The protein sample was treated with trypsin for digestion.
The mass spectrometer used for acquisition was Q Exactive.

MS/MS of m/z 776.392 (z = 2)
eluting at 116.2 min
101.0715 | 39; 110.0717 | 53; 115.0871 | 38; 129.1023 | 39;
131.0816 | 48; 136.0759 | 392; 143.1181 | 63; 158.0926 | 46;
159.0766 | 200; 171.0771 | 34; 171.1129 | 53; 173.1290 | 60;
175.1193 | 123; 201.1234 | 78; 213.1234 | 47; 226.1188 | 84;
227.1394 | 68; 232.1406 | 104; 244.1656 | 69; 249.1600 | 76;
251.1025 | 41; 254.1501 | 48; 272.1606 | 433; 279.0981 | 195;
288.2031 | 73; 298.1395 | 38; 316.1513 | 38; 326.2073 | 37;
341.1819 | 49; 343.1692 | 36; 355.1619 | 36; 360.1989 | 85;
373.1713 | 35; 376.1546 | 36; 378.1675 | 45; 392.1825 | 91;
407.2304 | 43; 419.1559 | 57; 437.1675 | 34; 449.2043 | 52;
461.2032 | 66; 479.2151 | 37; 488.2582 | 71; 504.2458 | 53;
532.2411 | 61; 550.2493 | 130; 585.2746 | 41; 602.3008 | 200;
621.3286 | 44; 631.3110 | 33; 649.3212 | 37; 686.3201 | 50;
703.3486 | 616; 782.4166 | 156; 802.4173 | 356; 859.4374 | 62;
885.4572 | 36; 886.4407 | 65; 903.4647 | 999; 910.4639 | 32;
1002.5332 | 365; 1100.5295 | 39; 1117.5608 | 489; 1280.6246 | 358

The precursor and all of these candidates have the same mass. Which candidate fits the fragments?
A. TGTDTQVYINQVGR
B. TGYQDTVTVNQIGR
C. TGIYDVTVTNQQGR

Choose C, TGIYDVTVTNQQGR. Matched b and y fragment ions: 3 for A, 3 for B and 15 for C.

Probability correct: 99%
Peak labels:
- 903.4647: y8+
- 703.3486: y6+
- 1117.5608: y10+
- 272.1606: b3+
- 136.0759: imm(Y)
- 1002.5332: y9+
- 1280.6246: y11+
- 802.4173: y7+
- 159.0766: b2+
- 602.3008: y5+
- 279.0981: internal YD
- 550.2493: b5+
- 175.1193: y1+
- 232.1406: y2+
- 392.1825: internal IYD
- 360.1989: y3+
- 201.1234: internal VT
- 488.2582: y4+
- 244.1656: a3+
- 886.4407: y8-NH3+
- 143.1181: internal GI-CO
- 532.2411: b5-H2O+
- 173.1290: internal VT-CO
- 171.1129: internal GI
- 449.2043: internal GIYD
- 686.3201: y6-NH3+
- 254.1501: b3-H2O+
- 131.0816: a2+
- 158.0926: y1-NH3+
- 378.1675: internal YDV
- 621.3286: a6+
- 585.2746: y5-NH3+
- 251.1025: internal YD-CO
- 101.0715: imm(Q)
- 1100.5295: y10-NH3+
- 298.1395: internal DVT-H2O
- 316.1513: internal DVT
- 649.3212: b6+
- 479.2151: internal YDVT
- 885.4572: y8-H2O+
- 343.1692: y3-NH3+
- 631.3110: b6-H2O+